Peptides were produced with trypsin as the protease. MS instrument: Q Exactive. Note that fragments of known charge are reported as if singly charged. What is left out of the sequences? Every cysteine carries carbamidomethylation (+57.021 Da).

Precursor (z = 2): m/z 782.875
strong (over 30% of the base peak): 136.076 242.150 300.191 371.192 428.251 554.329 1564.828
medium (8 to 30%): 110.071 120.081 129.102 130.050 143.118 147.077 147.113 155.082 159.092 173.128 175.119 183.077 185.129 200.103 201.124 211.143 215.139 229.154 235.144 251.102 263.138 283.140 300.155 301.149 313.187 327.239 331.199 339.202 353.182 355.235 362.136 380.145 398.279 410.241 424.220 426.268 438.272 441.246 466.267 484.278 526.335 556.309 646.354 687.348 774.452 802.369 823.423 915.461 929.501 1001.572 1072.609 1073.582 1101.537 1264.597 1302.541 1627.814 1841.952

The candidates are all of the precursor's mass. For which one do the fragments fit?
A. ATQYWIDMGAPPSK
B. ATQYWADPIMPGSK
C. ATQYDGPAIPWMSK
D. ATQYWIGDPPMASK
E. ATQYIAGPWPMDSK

Option A.

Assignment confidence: 99%
Fragment annotation: 428.251 = y4, 136.076 = Imm-Y, 129.102 = y1-H2O, 1101.537 = y10, 802.369 = y8, 915.461 = y9, 283.140 = b3-H2O, 313.187 = y3-H2O, 155.082 = b2-H2O, 301.149 = b3, 687.348 = y7, 159.092 = Imm-W, 1264.597 = y11, 147.113 = y1, 331.199 = y3, 353.182 = int(APPS), 556.309 = y6, 410.241 = y4-H2O